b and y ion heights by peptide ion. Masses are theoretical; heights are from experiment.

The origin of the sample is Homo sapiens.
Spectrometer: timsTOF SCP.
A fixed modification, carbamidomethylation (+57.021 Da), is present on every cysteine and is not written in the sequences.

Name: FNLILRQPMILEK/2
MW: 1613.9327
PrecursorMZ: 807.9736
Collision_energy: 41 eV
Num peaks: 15
262.119 59 b2
276.155 84 y2
375.203 100 b3
389.239 70 y3
488.287 80 b4
502.324 63 y4
633.364 45 y5
730.417 60 y6
757.472 67 b6
885.531 44 b7
1014.576 39 y8
1113.624 37 b9
1226.708 58 b10
1339.792 46 b11
1353.829 6 y11

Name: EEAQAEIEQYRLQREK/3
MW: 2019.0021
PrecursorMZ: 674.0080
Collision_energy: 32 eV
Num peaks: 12
259.092 88 b2
330.130 58 b3
458.188 42 b4
529.225 73 b5
625.336 7 y9^2+
681.878 65 y10^2+
746.399 58 y11^2+
771.352 40 b7
781.918 100 y12^2+
845.947 53 y13^2+
881.466 76 y14^2+
945.987 82 y15^2+

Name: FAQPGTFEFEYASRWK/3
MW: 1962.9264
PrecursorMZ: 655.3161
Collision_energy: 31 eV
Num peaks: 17
219.113 46 b2
324.185 65 y5^2+
347.171 61 b3
444.224 54 b4
489.293 57 y3
576.325 45 y4
647.362 49 y5
681.828 27 y10^2+
732.351 46 y11^2+
749.362 30 b7
760.862 69 y12^2+
809.388 100 y13^2+
810.426 21 y6
939.468 46 y7
1025.473 27 b9
1086.537 42 y8
1362.648 37 y10

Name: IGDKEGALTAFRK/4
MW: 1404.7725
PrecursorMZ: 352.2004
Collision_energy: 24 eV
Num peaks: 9
311.687 100 y5^2+
432.259 69 y8^2+
450.282 57 y3
521.319 35 y4
543.277 42 b5
622.367 35 y5
671.336 17 b7
735.451 52 y6
863.510 49 y8

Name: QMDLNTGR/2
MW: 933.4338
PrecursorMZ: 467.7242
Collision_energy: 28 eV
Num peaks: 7
232.140 36 y2
260.106 53 b2
333.188 47 y3
447.231 95 y4
560.315 51 y5
675.342 100 y6
806.383 65 y7

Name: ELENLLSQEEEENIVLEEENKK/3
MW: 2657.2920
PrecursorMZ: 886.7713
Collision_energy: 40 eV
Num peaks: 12
372.177 81 b3
712.388 62 b6
737.375 69 y12^2+
776.378 57 y6
799.420 44 b7
801.896 100 y13^2+
866.418 16 y14^2+
889.463 62 y7
930.447 66 y15^2+
973.963 8 y16^2+
988.531 56 y8
1030.505 47 y17^2+

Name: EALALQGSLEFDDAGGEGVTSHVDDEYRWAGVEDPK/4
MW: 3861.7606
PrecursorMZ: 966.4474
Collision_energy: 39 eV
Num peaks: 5
244.166 100 y2
385.208 35 b4
626.351 51 b6
683.372 52 b7
883.488 33 b9